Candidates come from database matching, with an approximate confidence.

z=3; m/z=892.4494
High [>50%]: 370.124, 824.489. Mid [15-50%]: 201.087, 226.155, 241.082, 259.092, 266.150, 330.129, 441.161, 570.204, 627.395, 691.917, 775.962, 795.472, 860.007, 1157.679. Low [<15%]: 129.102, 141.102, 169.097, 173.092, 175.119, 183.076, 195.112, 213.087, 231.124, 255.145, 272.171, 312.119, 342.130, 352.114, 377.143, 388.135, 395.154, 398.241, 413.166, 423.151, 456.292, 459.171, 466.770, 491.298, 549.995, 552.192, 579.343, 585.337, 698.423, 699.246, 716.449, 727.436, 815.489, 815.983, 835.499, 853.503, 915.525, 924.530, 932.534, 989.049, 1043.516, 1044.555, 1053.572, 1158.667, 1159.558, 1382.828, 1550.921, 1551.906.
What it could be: {"(pyro)-QEEAEEEEAPPAPKPKHPLEALPR": 0.99}
Chemical formula: C118H183N31O40
Monoisotopic mass: 2674.3239 Da
Intensity explained: 89%
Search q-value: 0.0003
Order not shown by the fragments: Q1-E2, P13-K14, P15-K16, A21-L22
Fragment annotation:
175.119 y1
272.171 y2
456.292 y4
585.337 y5
698.423 y6
795.472 y7
398.241 y7^2
932.534 y8
466.770 y8^2
1157.679 y10
579.343 y10^2
1382.828 y12
691.917 y12^2
727.436 y13^2
1550.921 y14
775.962 y14^2
824.489 y15^2
860.007 y16^2
924.530 y17^2
989.049 y18^2
1053.572 y19^2
241.082 b2
370.124 b3
441.161 b4
570.204 b5
699.246 b6
255.145 y2-NH3
815.489 y15-H2O^2
815.983 y15-NH3^2
915.525 y17-H2O^2
352.114 b3-H2O
423.151 b4-H2O
552.192 b5-H2O
213.087 a2
342.130 a3
413.166 a4
141.102 internal-AP-CO
169.097 internal-AP
173.092 internal-EA-CO
183.076 internal-EA-H2O
195.112 internal-PP
201.087 internal-EA
226.155 internal-PK
259.092 internal-EE
266.150 internal-APP
312.119 internal-EEA-H2O
330.129 internal-EEA
388.135 internal-EEE
459.171 internal-EEAE
491.298 internal-PPAPK

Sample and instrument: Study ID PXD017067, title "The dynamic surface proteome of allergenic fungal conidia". The study profiles surface-exposed and secreted proteins of allergenic fungal conidia by trypsin shaving, comparing the Aspergillus fumigatus surface proteome across growth temperatures and germination stages, and extends the comparison to Alternaria alternata, Penicillium rubens and Cladosporium herbarum. The sample: organism: Alternaria alternata; material: resting conidia. Proteins were digested with trypsin. These spectra were measured on Q Exactive.